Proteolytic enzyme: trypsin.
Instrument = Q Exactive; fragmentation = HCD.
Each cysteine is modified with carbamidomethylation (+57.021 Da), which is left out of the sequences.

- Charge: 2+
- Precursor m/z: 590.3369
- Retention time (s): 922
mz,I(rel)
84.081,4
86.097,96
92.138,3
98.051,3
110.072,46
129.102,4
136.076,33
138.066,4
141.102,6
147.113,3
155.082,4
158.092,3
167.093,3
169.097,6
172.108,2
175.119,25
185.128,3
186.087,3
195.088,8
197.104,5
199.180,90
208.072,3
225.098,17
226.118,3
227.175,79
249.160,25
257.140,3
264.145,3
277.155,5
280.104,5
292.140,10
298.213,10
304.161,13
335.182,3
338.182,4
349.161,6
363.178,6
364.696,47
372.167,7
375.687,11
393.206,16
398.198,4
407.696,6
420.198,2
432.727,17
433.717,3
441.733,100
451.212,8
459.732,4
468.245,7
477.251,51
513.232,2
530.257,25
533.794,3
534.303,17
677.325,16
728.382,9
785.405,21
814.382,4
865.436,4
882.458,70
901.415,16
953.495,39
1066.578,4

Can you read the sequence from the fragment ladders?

Converting the precursor at m/z 590.3369 (2+) to neutral mass gives 1178.659 Da.

The y-ion series, read from the C-terminus, with a start of 19.018 (water plus a proton):
y1 175.119: +156.101 = R
y2 338.182: +163.063 = Y
y4 534.303: +196.121 = tentatively P + V, order unknown
y6 728.382: +194.079 = tentatively G + H, order unknown
y7 785.405: +57.023 = G
y8 882.458: +97.053 = P
y9 953.495: +71.037 = A
y10 1066.578: +113.083 = L/I
Difference between MH+ and the last y ion: 113.09 = L/I

b ladder from the N-terminus, baseline proton = 1.007:
b2 227.175: +226.168 = perhaps L/I + L/I
b3 298.213: +71.038 = A

These singly charged ions give only part of the sequence: LLAPG(194.079 Da)(196.121 Da)YR. Any L could be I.

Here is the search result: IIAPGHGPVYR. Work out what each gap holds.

194.079: HG, 194.080 by calculation
196.121: PV, 196.121 by calculation
Calculated mass 1178.656 Da; observed 1178.659 Da.

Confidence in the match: almost certain, 99%
Annotated peaks:
86.10: L/I immonium
110.07: H immonium
136.08: Y immonium
141.10: int AP-CO
155.08: int PG
158.09: y1-NH3
167.09: int GH-CO
169.10: int AP
175.12: y1
185.13: int IA
195.09: int GH
199.18: a2
226.12: int APG
227.18: b2
292.14: int PGH
298.21: b3
338.18: y2
349.16: int PGHG
363.18: int APGH
364.70: y6^2
393.21: y7^2
441.73: y8^2
477.25: y9^2
533.79: y10^2
534.30: y4
728.38: y6
785.41: y7
865.44: y8-NH3
882.46: y8
953.50: y9
1066.58: y10
Likely also present: YISHFPEER, charge 2, m/z 589.29; its peaks: b2 277.16, y2 304.16, y4 530.26, y5 677.33, y6 814.38, y7 901.42